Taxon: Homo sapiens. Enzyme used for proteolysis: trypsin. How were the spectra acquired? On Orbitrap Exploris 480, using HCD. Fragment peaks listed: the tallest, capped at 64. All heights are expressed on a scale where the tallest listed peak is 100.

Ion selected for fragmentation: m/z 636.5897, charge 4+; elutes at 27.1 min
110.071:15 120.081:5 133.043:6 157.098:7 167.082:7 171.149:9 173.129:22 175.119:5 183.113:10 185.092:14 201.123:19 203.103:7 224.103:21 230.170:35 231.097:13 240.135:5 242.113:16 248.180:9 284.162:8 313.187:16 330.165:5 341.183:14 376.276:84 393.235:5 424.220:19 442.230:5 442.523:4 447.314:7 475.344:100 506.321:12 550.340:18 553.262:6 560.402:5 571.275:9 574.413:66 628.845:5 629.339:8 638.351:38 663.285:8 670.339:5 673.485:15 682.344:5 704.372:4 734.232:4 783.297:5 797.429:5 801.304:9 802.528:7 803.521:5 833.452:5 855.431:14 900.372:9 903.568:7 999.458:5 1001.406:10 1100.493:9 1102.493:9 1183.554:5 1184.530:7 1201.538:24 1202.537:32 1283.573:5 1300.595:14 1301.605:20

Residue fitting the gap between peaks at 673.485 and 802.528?
They sit 129.043 apart, and that matches glutamate (E) (residue mass 129.043).

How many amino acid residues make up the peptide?
A total of 23 residues.

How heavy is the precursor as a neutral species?
Computed: 2542.330 Da. Method: (m/z − 1.00728) × 4.

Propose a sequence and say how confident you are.
VTTVASHTSDSDVPSGVTEVVVK[TMT6plex] (prob. 99%)

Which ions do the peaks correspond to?
mz,ion
376.276,y1
475.344,y2
574.413,y3
673.485,y4
802.528,y5
903.568,y6
201.123,b2
797.429,b8
999.458,b10
1201.538,b12
1300.595,b13
183.113,b2-H2O
284.162,b3-H2O
173.129,a2
157.098,int. GV
167.082,int. PS-H2O
185.092,int. PS
203.103,int. TT
224.103,int. PSG-H2O
231.097,int. TE
242.113,int. PSG
330.165,int. VTE
341.183,int. VPSG
442.230,int. PSGVT
571.275,int. PSGVTE
110.071,imm. H
230.170,intact tag
1202.537,b12 M+1
1301.605,b13 M+1

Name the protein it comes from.
Clusterin (CLU, P10909), residues 386 to 408.

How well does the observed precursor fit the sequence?
By calculation the m/z is 636.5905, which means an error of -1.3 ppm.